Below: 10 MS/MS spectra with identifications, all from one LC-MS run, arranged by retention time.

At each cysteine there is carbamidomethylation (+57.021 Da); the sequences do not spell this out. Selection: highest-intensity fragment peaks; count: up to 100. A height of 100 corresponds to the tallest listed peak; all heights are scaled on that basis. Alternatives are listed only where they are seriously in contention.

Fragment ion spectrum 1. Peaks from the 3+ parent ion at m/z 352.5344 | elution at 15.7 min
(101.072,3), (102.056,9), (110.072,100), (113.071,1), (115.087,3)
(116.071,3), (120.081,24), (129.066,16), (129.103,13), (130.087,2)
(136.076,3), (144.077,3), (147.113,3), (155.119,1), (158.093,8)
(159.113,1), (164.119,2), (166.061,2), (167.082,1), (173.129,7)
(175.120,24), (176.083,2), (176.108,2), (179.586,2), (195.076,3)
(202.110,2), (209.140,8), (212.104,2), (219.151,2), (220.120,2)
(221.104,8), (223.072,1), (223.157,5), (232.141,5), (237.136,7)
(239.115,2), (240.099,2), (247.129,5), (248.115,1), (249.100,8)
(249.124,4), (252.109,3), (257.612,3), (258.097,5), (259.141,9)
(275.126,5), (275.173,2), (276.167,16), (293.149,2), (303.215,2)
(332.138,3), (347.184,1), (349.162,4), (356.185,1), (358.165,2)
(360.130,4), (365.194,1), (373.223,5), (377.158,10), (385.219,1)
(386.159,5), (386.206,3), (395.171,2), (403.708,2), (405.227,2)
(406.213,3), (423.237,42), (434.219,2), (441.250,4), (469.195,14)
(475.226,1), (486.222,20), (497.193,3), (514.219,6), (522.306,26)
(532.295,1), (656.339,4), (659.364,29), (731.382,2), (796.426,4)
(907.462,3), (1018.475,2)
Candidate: TVAKPADPTR - 90%
Source protein: Endonuclease/exonuclease/phosphatase domain-containing protein (HMPREF9195_00879, A0AA87NV39) | Observed mass: 1054.581 Da
Assignments: 158.093 y1-NH3, 173.129 a2, 175.120 y1, 259.141 y2-NH3, 276.167 y2, 373.223 y3, 656.339 y6
Probable co-eluting peptide: EQHHVFTR/3 at m/z 351.85, with 423.237 y3, 522.306 y4, 659.364 y5, 796.426 y6

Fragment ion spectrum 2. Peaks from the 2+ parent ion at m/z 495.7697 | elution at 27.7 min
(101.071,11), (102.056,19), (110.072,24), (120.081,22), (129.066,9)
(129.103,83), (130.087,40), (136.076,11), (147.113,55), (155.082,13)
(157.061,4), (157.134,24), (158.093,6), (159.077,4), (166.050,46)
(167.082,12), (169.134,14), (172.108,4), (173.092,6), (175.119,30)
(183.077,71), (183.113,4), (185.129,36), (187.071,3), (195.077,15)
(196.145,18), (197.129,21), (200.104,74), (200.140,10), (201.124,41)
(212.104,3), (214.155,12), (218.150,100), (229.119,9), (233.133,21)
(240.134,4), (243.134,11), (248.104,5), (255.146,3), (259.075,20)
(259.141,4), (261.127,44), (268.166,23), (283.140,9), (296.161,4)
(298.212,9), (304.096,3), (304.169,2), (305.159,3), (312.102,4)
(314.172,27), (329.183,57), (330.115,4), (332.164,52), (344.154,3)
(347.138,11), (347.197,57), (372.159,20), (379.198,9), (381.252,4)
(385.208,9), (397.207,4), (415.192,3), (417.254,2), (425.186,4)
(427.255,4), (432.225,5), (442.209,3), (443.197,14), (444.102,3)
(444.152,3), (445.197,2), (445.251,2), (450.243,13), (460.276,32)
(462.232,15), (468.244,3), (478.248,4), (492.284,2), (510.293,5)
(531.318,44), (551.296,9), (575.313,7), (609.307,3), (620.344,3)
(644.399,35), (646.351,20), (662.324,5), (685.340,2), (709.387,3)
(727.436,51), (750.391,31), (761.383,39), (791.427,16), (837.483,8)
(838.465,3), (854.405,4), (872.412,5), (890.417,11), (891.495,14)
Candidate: AQM(ox)LAIEAK - 99%
Source protein: Methyl-accepting chemotaxis protein (HMPREF9195_00325, A0AA87NN47) | Observed mass: 989.525 Da
Assignments: 101.071 imm(Q), 102.056 imm(E), 129.103 y1-H2O, 130.087 y1-NH3, 147.113 y1, 172.108 a2, 183.077 b2-NH3, 200.104 b2, 200.140 y2-H2O, 201.124 y2-NH3, 218.150 y2, 283.140 b3-CH4SO, 296.161 internal-AIE-H2O, 298.212 internal-LAI, 314.172 internal-AIE, 329.183 y3-H2O, 330.115 b3-NH3, 332.164 internal-M(ox)LA, 347.138 b3, 347.197 y3, 385.208 internal-AIEA, 427.255 internal-LAIE, 442.209 b4-H2O, 443.197 b4-NH3, 445.251 internal-M(ox)LAI, 460.276 y4, 531.318 y5, 644.399 y6, 709.387 b7-CH4SO, 727.436 y7-CH4SO, 791.427 y7

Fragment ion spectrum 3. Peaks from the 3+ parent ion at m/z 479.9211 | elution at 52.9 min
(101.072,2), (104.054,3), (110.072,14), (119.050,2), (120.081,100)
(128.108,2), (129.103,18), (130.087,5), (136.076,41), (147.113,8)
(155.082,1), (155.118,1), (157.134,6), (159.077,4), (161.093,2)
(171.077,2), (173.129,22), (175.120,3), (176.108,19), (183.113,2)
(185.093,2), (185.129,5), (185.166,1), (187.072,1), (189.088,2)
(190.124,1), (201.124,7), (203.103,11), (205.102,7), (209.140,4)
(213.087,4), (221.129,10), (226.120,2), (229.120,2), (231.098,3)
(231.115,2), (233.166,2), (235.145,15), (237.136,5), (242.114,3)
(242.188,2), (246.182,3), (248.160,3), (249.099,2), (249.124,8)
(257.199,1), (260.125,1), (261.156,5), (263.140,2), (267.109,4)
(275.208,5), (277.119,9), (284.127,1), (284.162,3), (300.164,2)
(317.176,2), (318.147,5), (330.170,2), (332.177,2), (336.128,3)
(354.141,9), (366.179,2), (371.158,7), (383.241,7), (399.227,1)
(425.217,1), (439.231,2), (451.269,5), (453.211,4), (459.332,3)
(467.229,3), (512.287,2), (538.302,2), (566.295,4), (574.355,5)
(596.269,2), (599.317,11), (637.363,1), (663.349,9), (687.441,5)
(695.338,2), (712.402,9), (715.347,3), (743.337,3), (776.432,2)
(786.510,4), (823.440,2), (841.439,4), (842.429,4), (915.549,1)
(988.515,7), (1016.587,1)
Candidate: FTSIFELSEHVK selected as M+1 - 90%
Observed mass: 1436.741 Da (M+1 peak)
Assignments: 110.072 imm(H), 120.081 imm(F), 129.103 y1-H2O, 130.087 y1-NH3, 147.113 y1, 221.129 a2, 231.115 b2-H2O, 246.182 y2, 249.124 b2, 300.164 y5(2+), 318.147 b3-H2O, 354.141 internal-SEH, 366.179 internal-EHV, 383.241 y3, 453.211 internal-SEHV, 467.229 internal-LSEH, 512.287 y4, 599.317 y5, 712.402 y6, 823.440 y7-H2O, 841.439 y7, 988.515 y8
Probable co-eluting peptide: YVSATEVIDALKK/3 at m/z 479.61, with 263.140 b2, 275.208 y2, 459.332 y4, 574.355 y5, 687.441 y6, 786.510 y7, 915.549 y8

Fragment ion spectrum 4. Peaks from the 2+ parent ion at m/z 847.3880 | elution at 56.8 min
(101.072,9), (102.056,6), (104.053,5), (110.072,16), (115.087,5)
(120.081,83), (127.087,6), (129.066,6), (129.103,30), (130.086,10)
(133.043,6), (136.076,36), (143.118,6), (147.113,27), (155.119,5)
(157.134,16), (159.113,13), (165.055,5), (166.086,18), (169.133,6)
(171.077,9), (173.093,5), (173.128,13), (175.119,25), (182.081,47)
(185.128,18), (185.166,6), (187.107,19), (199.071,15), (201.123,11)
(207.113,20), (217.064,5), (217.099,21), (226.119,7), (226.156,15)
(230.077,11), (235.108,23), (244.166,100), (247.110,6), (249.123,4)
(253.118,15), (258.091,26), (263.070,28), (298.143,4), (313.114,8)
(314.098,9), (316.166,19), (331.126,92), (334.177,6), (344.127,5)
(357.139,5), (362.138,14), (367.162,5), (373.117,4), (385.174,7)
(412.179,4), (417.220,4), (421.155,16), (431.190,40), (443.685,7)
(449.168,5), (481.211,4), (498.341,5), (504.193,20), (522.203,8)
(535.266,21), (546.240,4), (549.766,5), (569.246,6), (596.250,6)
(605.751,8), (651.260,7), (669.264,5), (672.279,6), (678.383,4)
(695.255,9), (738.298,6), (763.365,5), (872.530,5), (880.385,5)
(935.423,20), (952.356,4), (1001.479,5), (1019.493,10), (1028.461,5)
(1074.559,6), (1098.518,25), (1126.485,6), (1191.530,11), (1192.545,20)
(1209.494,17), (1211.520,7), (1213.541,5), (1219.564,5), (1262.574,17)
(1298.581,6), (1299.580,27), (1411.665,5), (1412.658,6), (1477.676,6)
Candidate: FSVM(ox)DPCYTFSVPK - 99%
Source protein: Alcohol dehydrogenase iron-type/glycerol dehydrogenase GldA domain-containing protein (HMPREF9195_02382, A0AA87TDX6) | Observed mass: 1692.761 Da
Assignments: 104.053 imm(M), 120.081 imm(F), 129.103 y1-H2O, 130.086 y1-NH3, 133.043 imm(C(cam)), 136.076 imm(Y), 147.113 y1, 207.113 a2, 217.099 b2-H2O, 226.156 y2-H2O, 235.108 b2, 244.166 y2, 316.166 b3-H2O, 334.177 b3, 362.138 internal-VM(ox)D, 373.117 internal-DPC, 421.155 internal-PCY, 449.168 internal-SVM(ox)D, 481.211 b4, 522.203 internal-PCYT, 549.766 y9(2+), 672.279 y11-NH3(2+), 678.383 y6, 1001.479 y8, 1098.518 y9, 1213.541 y10

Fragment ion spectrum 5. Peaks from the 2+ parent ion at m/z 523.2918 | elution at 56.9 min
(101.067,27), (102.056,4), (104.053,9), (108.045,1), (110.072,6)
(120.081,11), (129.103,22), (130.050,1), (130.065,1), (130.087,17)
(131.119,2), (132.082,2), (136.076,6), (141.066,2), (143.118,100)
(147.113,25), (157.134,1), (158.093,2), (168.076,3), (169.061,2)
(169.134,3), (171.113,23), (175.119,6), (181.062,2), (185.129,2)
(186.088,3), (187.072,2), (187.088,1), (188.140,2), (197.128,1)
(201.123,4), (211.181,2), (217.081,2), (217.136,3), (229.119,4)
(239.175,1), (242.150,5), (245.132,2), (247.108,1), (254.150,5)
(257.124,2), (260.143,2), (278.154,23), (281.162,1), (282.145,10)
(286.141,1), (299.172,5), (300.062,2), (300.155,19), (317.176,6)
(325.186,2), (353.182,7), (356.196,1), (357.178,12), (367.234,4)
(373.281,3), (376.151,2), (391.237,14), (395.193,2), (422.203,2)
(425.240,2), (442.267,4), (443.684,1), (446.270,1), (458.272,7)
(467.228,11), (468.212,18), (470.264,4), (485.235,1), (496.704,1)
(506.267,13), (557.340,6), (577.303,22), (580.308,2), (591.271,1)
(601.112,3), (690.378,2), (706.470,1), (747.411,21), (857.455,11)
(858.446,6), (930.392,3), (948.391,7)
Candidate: GLQGLADLMK - 99%
Source protein: Competence protein ComEA helix-hairpin-helix repeat region (HMPREF9195_00859, A0AA87NN62) | Observed mass: 1044.569 Da
Assignments: 104.053 imm(M), 129.103 y1-H2O, 130.087 y1-NH3, 143.118 a2, 147.113 y1, 157.134 internal-LA-CO, 158.093 internal-QG-CO, 171.113 b2, 185.129 internal-LA, 186.088 internal-QG, 187.072 internal-AD, 201.123 internal-DL-CO, 217.136 internal-LM-CO, 229.119 internal-DL, 242.150 internal-LQ, 245.132 internal-LM, 260.143 y2-H2O, 278.154 y2, 281.162 b3-H2O, 282.145 b3-NH3, 299.172 b3, 300.155 internal-LAD, 356.196 b4, 357.178 internal-GLAD, 391.237 y3, 506.267 y4, 577.303 y5, 747.411 y7, 857.455 y8-H2O, 858.446 y8-NH3

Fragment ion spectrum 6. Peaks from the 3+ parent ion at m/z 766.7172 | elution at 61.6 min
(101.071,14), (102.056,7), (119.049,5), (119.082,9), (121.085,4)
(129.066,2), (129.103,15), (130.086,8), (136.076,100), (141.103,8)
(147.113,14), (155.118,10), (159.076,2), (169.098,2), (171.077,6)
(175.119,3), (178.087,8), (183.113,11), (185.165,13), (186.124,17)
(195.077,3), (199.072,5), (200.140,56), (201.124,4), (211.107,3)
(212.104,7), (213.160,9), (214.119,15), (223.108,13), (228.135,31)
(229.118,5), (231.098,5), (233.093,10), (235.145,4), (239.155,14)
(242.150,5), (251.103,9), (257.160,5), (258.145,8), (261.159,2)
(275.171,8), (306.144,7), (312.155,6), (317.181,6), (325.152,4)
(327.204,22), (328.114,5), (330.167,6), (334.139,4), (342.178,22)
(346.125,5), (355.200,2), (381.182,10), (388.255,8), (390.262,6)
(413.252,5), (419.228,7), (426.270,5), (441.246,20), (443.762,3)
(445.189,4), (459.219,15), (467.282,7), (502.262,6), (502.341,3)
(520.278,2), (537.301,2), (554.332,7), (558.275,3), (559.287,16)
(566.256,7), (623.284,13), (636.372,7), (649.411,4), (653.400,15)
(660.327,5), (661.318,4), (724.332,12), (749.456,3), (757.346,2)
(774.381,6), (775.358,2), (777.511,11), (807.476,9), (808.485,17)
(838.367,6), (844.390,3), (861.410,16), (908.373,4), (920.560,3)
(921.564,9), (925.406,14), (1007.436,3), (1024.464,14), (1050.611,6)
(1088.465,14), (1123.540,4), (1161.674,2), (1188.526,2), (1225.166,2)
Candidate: NINVLVLDTEVYSNTGGQM(ox)SK - 99%
Source protein: Pyruvate:ferredoxin (Flavodoxin) oxidoreductase (HMPREF9195_00206, A0AA87NRN2) | Observed mass: 2297.130 Da
Assignments: 101.071 imm(Q), 102.056 imm(E), 129.103 y1-H2O, 130.086 y1-NH3, 136.076 imm(Y), 147.113 y1, 159.076 internal-TG, 185.165 internal-VL-CO, 186.124 internal-NV-CO, 200.140 a2, 201.124 internal-LD-CO, 211.107 b2-NH3, 213.160 internal-VL, 214.119 internal-NV, 223.108 internal-YS-CO, 228.135 b2, 229.118 internal-LD, 231.098 internal-TE, 233.093 internal-YS-H2O, 251.103 internal-YS, 312.155 internal-LDT-H2O, 317.181 y3-CH4SO, 325.152 b3-NH3, 327.204 internal-INV, 328.114 internal-DTE-H2O, 330.167 internal-LDT, 342.178 b3, 346.125 internal-DTE, 381.182 y3, 413.252 a4, 426.270 internal-NVLV, 441.246 b4, 502.262 y5-CH4SO, 537.301 b5-NH3, 554.332 b5, 559.287 y6-CH4SO, 566.256 y5, 623.284 y6, 636.372 b6-NH3, 653.400 b6, 724.332 y7, 749.456 b7-NH3, 774.381 y8-CH4SO, 838.367 y8, 861.410 y9-CH4SO, 908.373 y9-NH3, 925.406 y9, 1088.465 y10, 1123.540 y11-CH4SO

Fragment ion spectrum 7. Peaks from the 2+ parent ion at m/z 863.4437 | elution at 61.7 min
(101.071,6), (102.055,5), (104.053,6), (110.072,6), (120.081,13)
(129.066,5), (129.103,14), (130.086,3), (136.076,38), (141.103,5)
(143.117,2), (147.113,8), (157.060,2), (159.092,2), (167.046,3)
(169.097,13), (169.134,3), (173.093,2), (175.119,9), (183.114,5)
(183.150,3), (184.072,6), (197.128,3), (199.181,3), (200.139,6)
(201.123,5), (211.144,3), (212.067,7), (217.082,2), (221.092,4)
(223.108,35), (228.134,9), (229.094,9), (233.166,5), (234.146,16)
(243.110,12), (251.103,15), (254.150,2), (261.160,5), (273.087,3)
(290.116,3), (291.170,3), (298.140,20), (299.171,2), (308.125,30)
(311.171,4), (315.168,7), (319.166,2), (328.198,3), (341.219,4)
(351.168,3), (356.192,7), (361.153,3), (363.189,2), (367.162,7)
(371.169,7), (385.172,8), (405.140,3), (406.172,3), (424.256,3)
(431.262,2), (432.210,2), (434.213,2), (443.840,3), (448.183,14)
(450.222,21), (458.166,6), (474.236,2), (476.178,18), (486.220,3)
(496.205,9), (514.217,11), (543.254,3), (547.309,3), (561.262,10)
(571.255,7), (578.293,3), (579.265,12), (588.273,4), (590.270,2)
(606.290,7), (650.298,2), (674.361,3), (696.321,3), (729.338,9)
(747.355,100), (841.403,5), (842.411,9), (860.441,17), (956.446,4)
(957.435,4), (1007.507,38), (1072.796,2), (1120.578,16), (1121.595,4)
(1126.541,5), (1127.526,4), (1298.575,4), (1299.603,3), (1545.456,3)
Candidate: SYGANLIFLPAESESK - 99%
Source protein: ABC3 transporter permease protein domain-containing protein (HMPREF9195_02237, A0AA87NPZ9) | Observed mass: 1724.873 Da
Assignments: 101.071 internal-GA-CO, 102.055 imm(E), 120.081 imm(F), 129.066 internal-GA, 129.103 y1-H2O, 130.086 y1-NH3, 136.076 imm(Y), 141.103 internal-PA-CO, 147.113 y1, 169.097 internal-PA, 183.150 internal-LP-CO, 200.139 internal-NL-CO, 211.144 internal-LP, 217.082 internal-ES, 221.092 internal-YG, 223.108 a2, 228.134 internal-NL, 233.166 internal-IF-CO, 234.146 y2, 243.110 internal-GAN, 251.103 b2, 261.160 internal-IF, 290.116 b3-H2O, 298.140 internal-PAE, 299.171 internal-ANL, 308.125 b3, 341.219 internal-NLI, 356.192 internal-GANL, 361.153 b4-H2O, 363.189 y3, 385.172 internal-PAES, 406.172 internal-YGAN, 432.210 y4-H2O, 450.222 y4, 476.178 b5-NH3, 514.217 internal-PAESE, 561.262 y5-H2O, 578.293 a6, 579.265 y5, 588.273 b6-H2O, 606.290 b6, 650.298 y6, 674.361 y12(2+), 729.338 y7-H2O, 747.355 y7, 860.441 y8, 1007.507 y9, 1120.578 y10

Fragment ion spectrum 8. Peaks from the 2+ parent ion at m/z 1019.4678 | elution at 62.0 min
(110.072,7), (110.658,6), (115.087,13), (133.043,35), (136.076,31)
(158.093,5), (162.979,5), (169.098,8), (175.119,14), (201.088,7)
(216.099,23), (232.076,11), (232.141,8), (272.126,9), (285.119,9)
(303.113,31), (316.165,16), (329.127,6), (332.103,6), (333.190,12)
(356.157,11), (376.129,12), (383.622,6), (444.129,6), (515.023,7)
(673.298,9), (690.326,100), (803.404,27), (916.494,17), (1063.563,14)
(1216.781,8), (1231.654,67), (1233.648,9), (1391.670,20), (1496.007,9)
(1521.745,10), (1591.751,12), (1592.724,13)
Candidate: NTCAAECPAFLLPMETGR - 99%
Source protein: 1-deoxy-D-xylulose-5-phosphate synthase (dxs, A0AA87NN04) | Observed mass: 2036.921 Da
Assignments: 133.043 imm(C(cam)), 158.093 y1-NH3, 169.098 internal-PA, 175.119 y1, 201.088 internal-AE, 216.099 b2, 232.076 internal-CA, 232.141 y2, 272.126 internal-AAE, 303.113 internal-CAA, 316.165 y3-NH3, 329.127 internal-CPA, 333.190 y3, 376.129 b3, 673.298 y6-NH3, 690.326 y6, 803.404 y7, 916.494 y8, 1063.563 y9, 1231.654 y11, 1591.751 y14

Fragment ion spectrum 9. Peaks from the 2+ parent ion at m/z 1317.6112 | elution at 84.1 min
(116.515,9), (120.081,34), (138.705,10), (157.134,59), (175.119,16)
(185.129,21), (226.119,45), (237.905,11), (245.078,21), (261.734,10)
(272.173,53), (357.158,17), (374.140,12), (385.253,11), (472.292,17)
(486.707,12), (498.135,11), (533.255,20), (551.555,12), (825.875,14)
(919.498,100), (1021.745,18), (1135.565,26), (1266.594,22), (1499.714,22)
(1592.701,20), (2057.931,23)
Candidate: ALEDFPGAMGFMTMTDGNIYSLPR - 90%
Source protein: Extracellular solute-binding protein (HMPREF9195_01129, A0AA87NQK7) | Observed mass: 2633.208 Da
Assignments: 120.081 imm(F), 157.134 a2, 175.119 y1, 185.129 b2, 226.119 internal-PGA, 245.078 internal-ED, 272.173 y2, 357.158 internal-PGAM, 385.253 y3, 472.292 y4, 919.498 y8, 1135.565 y10, 1266.594 y11

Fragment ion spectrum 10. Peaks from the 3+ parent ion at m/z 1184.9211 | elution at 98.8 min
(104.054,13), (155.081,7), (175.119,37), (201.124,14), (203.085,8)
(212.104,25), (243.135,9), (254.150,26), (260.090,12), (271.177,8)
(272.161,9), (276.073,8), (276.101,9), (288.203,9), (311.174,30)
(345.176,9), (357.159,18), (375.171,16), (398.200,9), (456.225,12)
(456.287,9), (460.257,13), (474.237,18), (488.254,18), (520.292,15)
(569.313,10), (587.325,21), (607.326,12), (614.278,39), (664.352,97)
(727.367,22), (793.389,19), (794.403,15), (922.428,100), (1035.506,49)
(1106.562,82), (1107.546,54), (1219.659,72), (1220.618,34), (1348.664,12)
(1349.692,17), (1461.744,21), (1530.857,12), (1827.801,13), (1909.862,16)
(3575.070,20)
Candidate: VTAMALPNVSTDILSMGMSGDLEIAIEEGSTMLR - 90%
Source protein: Pyridoxal phosphate homeostasis protein (HMPREF9195_00073, A0AA87NU72) | Observed mass: 3551.741 Da
Assignments: 104.054 imm(M), 175.119 y1, 201.124 b2, 203.085 internal-AM, 212.104 internal-PN, 243.135 internal-LE, 254.150 b3-H2O, 260.090 internal-SGD, 271.177 y2-NH3, 272.161 b3, 276.101 internal-SMG, 288.203 y2, 311.174 internal-PNV, 375.171 internal-TAMA, 456.225 b5-H2O, 474.237 b5, 520.292 y4, 569.313 b6-H2O, 587.325 b6, 607.326 y5, 614.278 internal-PNVSTD, 664.352 y6, 793.389 y7, 922.428 y8, 1035.506 y9, 1106.562 y10, 1219.659 y11, 1348.664 y12, 1461.744 y13

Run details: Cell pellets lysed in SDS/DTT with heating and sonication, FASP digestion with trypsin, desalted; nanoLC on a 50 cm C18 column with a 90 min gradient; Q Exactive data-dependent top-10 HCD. Experimental condition: material: cell pellet. The peptides result from digestion with trypsin. Mass spectrometer: Q Exactive.